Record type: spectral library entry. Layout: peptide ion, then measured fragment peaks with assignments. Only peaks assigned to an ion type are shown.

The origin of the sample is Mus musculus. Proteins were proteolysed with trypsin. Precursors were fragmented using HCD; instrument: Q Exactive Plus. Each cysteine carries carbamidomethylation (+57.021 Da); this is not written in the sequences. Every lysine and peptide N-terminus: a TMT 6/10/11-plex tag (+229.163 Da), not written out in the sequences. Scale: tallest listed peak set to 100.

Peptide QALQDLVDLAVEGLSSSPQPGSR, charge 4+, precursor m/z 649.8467
101.071 8 "Q immonium"
143.117 15 "internal AV-CO"
171.112 14 "internal AV"
175.118 11 "y1"
183.112 4 "internal LS-H2O"
185.127 4 "internal AL"
187.071 6 "internal EG"
198.123 5 "internal PQ-CO"
201.122 31 "internal LS"
208.615 7 "y4++"
215.102 7 "internal VD"
226.117 17 "internal PQ"
229.117 33 "internal DL"
230.169 15 "whole tag"
242.112 4 "internal PGS"
244.091 24 "internal QD"
286.138 12 "internal VEG"
300.154 24 "internal DLA"
319.171 6 "y3"
321.170 12 "y6++"
328.185 11 "internal DLV"
357.176 6 "internal LQD"
358.226 16 "b1"
399.196 21 "y4-NH3"
399.222 8 "internal VDLA"
401.268 5 "a2"
416.223 67 "y4"
429.264 51 "b2"
443.210 5 "internal DLVD"
514.354 4 "a3"
542.347 51 "b3"
544.282 4 "y5"
641.333 52 "y6"
670.406 16 "b4"
728.364 17 "y7"
785.431 100 "b5"
815.397 22 "y8"
898.514 25 "b6"
902.427 29 "y9"
997.586 5 "b7"
1072.531 10 "y11"
1073.532 10 "y11 iso1"
1112.608 23 "b8"
1201.573 10 "y12"
Confidence: 99%

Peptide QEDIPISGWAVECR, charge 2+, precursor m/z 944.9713
112.087 2 "R-NH3 immonium"
133.043 2 "C(cam) immonium"
158.092 5 "y1-NH3"
159.091 13 "W immonium"
175.119 12 "y1"
183.149 4 "internal IP-CO"
211.143 2 "internal IP"
230.170 28 "whole tag"
244.108 2 "internal GW"
298.175 2 "internal PIS"
315.144 2 "internal GWA"
318.122 8 "y2-NH3"
330.233 13 "a1"
331.139 3 "internal SGW"
335.148 28 "y2"
355.196 2 "internal PISG"
358.228 21 "b1"
402.176 5 "internal SGWA"
447.164 3 "y3-NH3"
459.276 5 "a2"
464.192 2 "y3"
487.270 13 "b2"
541.275 2 "internal PISGW"
563.259 2 "y4"
585.272 2 "b3-NH3"
602.297 100 "b3"
612.314 4 "internal PISGWA"
634.294 3 "y5"
687.385 5 "a4"
715.380 29 "b4"
812.432 4 "b5"
820.371 2 "y6"
877.393 3 "y7"
897.522 2 "a6"
925.516 4 "b6"
935.966 2 "prec-H2O++"
936.462 6 "prec-NH3++"
964.426 6 "y8"
1012.552 2 "b7"
1069.569 6 "b8"
1077.515 2 "y9"
1157.547 2 "y10-NH3"
1174.564 34 "y10"
1255.643 2 "b9"
1287.648 21 "y11"
1326.683 3 "b10"
1402.675 4 "y12"
1531.717 5 "y13"
Confidence: 99%